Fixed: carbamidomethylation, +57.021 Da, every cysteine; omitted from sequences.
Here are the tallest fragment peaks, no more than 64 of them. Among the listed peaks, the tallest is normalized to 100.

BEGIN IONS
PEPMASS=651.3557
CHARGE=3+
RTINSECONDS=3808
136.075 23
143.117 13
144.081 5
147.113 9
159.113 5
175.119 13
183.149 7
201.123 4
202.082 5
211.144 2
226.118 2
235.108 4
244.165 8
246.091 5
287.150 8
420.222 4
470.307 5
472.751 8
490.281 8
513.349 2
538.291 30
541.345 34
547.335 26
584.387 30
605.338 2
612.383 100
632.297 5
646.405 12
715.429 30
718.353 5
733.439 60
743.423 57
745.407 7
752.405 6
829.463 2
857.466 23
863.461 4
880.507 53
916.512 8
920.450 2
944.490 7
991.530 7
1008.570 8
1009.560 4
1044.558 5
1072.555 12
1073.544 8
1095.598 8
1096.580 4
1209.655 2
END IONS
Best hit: RLSLAAMNSQFSVFRPK
How sure: firm
Formula: C87H142N26O23S
Calculated monoisotopic mass: 1951.0462 Da
Explained intensity: 76%
Cleavages seen: 12 of 16
Observed mass: 1951.045 Da
Order not fixed by the main ion series: R1-L4, F14-R15
Peaks accounted for: 147.11 [y1] | 244.17 [y2] | 547.34 [y4] | 646.41 [y5] | 733.44 [y6] | 880.51 [y7] | 1008.57 [y8] | 1095.60 [y9] | 1209.66 [y10] | 470.31 [b4] | 541.35 [b5] | 612.38 [b6] | 743.42 [b7] | 857.47 [b8] | 944.49 [b9] | 472.75 [b9++] | 1072.56 [b10] | 715.43 [y6-H2O] | 991.53 [y8-NH3] | 513.35 [a5] | 584.39 [a6] | 1044.56 [a10] | 201.12 [internal LS] | 202.08 [internal NS] | 235.11 [internal FS] | 246.09 [internal MN] | 490.28 [internal SVFR]

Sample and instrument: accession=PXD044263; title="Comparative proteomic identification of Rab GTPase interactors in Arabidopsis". Species: Arabidopsis thaliana. Liquid-grown seedling roots treated with NAA; DTSSP crosslinking, microsome solubilisation in CHAPS, anti-GFP magnetic bead co-IP; short SDS-PAGE, in-gel trypsin digestion; C18 nanoLC 60 min gradient, Q Exactive HF, top-12 HCD. Conditions of this sample: strain: Col-0; material: roots; treatment: naphthyl acetic acid; dose: 5 µM; time: 3 days after treatment (17 days growth); medium: 0.3x Murashige and Skoog, 1% sucrose, liquid; extract: anti-GFP co-immunoprecipitation of crosslinked microsomes. Proteins were proteolysed with trypsin.